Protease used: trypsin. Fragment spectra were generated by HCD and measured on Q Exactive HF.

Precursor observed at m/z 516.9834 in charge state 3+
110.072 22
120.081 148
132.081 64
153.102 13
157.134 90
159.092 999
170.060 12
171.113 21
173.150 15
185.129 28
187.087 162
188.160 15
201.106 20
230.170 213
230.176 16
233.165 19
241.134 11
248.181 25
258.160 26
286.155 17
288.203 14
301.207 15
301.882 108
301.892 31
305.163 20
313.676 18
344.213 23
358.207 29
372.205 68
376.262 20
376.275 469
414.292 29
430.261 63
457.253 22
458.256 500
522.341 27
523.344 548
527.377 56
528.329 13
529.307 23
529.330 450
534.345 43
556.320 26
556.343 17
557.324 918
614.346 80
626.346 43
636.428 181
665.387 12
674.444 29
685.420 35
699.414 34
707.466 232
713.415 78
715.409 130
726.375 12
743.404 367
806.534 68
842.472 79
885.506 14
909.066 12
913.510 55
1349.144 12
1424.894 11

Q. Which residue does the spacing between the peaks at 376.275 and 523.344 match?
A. With a residue mass of 147.068, phenylalanine (F) matches the gap of 147.069.

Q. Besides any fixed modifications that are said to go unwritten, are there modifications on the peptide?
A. The answer is yes: a TMT 6/10/11-plex tag on the N-terminus and a TMT 6/10/11-plex tag on K10.

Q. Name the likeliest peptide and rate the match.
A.
1. [+229.1629]-GGNVWVALFK[+229.1629] (99%)

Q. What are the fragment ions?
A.
y(1) 376.275
y(2) 523.344
y(3) 636.428
y(4) 707.466
y(5) 806.534
b(2) 344.213
b(3) 458.256
b(4) 557.324
b(5) 743.404
b(6) 842.472
b(7) 913.510
b(5)-NH3 726.375
a(3) 430.261
a(4) 529.330
a(5) 715.409
internal-AL-CO 157.134
internal-VA 171.113
internal-AL 185.129
internal-VW-CO 258.160
internal-VW 286.155
F immonium 120.081
W immonium 159.092
intact tag 230.170

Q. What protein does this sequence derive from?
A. Collagen alpha-1(VIII) chain (Col8a1, Q00780), residues 671 to 680.